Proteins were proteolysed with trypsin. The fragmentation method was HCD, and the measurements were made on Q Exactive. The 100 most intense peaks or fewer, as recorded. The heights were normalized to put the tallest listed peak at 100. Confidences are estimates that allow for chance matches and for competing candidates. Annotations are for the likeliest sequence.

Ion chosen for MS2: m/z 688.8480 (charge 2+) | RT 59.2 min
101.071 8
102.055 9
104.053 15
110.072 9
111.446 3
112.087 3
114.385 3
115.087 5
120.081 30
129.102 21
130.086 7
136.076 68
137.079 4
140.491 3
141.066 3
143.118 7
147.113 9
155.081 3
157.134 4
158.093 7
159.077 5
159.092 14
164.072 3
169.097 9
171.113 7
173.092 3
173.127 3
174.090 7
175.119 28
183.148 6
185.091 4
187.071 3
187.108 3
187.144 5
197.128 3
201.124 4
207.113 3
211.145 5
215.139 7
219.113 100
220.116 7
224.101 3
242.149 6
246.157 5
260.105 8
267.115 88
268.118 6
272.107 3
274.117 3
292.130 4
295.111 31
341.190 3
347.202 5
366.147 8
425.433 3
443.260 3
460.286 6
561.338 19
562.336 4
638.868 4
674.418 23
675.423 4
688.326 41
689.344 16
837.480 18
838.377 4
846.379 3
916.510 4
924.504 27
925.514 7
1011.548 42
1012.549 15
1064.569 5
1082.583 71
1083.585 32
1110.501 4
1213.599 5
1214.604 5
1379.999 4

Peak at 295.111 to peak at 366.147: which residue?
gap=71.036; residue=alanine (A); residue mass=71.037

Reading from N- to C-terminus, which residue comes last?
Arginine, symbol R.

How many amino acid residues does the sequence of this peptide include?
A total of 12 residues.

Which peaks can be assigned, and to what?
267.115 a2, 1082.583 y10, 136.076 immonium Y, 1011.548 y9, 1083.585 y10 M+1, 295.111 b2, 175.119 y1, 924.504 y8, 674.418 y6, 561.338 y5, 837.480 y7, 104.053 immonium M, 1012.549 y9 M+1, 366.147 b3, 215.139 internal-LT, 158.093 y1-NH3, 925.514 y8 M+1, 460.286 y4, 268.118 a2 M+1, 159.077 internal-AS, 347.202 y3, 1064.569 y10-H2O, 187.144 internal-LT-CO, 246.157 y2, 675.423 y6 M+1, 137.079 immonium Y M+1, 155.081 internal-TA-H2O, 173.092 internal-TA, 197.128 internal-LT-H2O, 112.087 immonium R-NH3, 141.066 internal-AS-H2O, 443.260 y4-NH3

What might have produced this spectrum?
- YMASSYLTLTAR 99%

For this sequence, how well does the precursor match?
+0.6 ppm, based on a calculated m/z of 688.8476.

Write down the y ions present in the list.
y1, y2, y3, y4, y5, y6, y7, y8, y9 and y10.

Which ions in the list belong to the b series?
b2 and b3.

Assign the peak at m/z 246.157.
For m/z 246.157, the assignment is y2: the last 2 residues (AR), charge 1+.